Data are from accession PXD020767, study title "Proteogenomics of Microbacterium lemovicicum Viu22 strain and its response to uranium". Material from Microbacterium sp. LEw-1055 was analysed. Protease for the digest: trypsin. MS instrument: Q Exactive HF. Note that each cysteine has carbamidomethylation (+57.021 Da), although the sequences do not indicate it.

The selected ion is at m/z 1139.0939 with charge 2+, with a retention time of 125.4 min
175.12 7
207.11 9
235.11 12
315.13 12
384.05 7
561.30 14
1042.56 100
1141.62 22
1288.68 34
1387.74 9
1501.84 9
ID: AYLDAGADLVFVPGVLDADVTR (90%)
PTMs: none | Chemical formula: C103H161N25O33 | Mass error: +1.9 ppm | Explained intensity: 93% | Bond coverage: 7 of 21 | Observed mass: 2276.173 Da | Order taken from the database: A1-Y2, L3-L9, P13-D17, A18-T21
Marked peaks: {"1042.56": "y10", "1288.68": "y12", "1141.62": "y11", "561.30": "y5", "315.13": "internal DAGA", "235.11": "b2", "207.11": "a2", "1387.74": "y13", "175.12": "y1"}